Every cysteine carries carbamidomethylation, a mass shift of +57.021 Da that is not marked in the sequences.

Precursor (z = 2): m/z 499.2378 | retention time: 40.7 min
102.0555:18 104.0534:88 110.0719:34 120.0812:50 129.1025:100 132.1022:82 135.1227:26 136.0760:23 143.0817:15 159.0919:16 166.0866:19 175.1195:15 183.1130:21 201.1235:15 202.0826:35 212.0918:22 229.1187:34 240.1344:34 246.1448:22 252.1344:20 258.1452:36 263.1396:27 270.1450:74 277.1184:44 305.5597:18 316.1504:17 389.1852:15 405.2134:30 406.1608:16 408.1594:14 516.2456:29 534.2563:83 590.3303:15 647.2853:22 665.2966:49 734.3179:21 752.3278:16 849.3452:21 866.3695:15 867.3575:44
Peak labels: [(132.1022, "y1"), (246.1448, "y2"), (258.1452, "b2"), (405.2134, "b3"), (534.2563, "b4"), (665.2966, "b5"), (752.3278, "b6"), (866.3695, "b7"), (229.1187, "y2-NH3"), (316.1504, "y3-NH3"), (240.1344, "b2-H2O"), (516.2456, "b4-H2O"), (647.2853, "b5-H2O"), (734.3179, "b6-H2O"), (849.3452, "b7-NH3"), (202.0826, "int SN"), (277.1184, "int EF"), (406.1608, "int EFE"), (408.1594, "int FEM"), (102.0555, "Imm-E"), (104.0534, "Imm-M"), (120.0812, "Imm-F")]
Top hit: KEFEMSNL (0.99)
Calculated mass: 996.4586 Da | Precursor error: +2.4 ppm | Matched intensity: 60% | Bonds covered: 6 of 7

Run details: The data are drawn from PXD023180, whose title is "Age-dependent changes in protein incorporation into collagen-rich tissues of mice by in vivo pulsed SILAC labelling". Origin (species): Mus musculus. Experimental condition: treatment: pulsed SILAC heavy lysine diet. Digestion was done with trypsin. Fragment ions were generated by HCD.